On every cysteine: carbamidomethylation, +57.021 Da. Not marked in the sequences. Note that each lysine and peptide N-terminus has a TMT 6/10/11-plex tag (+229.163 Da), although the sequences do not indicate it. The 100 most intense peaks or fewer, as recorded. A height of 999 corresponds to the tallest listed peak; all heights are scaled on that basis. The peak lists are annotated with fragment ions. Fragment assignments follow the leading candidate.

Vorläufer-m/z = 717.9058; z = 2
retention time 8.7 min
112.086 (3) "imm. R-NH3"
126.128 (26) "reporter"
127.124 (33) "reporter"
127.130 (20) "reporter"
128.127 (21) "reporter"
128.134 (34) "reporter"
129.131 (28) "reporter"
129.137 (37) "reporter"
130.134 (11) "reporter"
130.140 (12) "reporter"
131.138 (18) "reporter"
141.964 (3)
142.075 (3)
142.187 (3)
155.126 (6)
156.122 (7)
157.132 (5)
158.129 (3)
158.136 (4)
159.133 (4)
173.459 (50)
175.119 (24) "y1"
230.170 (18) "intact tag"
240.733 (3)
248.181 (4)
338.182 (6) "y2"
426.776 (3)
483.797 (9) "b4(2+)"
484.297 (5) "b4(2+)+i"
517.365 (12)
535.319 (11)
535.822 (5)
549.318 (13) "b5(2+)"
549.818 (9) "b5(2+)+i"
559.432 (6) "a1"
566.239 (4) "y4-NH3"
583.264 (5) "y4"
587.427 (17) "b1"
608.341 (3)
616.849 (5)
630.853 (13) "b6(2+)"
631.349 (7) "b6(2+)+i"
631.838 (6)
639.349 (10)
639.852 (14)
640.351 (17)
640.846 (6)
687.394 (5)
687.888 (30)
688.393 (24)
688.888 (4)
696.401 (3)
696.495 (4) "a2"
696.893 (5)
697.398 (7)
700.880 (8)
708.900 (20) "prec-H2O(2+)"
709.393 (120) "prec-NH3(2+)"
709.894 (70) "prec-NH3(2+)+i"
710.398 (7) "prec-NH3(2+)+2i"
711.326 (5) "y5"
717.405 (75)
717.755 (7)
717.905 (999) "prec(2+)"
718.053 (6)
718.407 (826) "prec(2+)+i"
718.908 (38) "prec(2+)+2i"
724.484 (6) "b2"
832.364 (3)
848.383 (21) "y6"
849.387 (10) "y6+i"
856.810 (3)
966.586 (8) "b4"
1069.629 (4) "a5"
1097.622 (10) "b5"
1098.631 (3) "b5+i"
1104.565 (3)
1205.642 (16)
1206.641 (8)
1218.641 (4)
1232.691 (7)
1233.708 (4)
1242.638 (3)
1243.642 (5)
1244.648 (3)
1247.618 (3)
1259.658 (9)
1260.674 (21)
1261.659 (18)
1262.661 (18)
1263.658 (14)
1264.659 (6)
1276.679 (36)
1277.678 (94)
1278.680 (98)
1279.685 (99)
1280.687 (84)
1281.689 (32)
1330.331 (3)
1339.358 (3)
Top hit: KHQNMYR - 99%
Modified residues: only the fixed ones | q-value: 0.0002 | Protein's organism: Homo sapiens | Measured neutral mass: 1433.797 Da

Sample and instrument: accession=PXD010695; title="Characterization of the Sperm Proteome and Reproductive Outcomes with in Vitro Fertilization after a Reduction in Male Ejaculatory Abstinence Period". Sampled organism(s): Homo sapiens. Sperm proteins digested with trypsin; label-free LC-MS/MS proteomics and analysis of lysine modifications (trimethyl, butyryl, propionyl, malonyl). Conditions of this sample: material: sperm from semen; clinical group: normal. enzyme=trypsin. The instrument in this experiment was Orbitrap Fusion; ions were fragmented by HCD.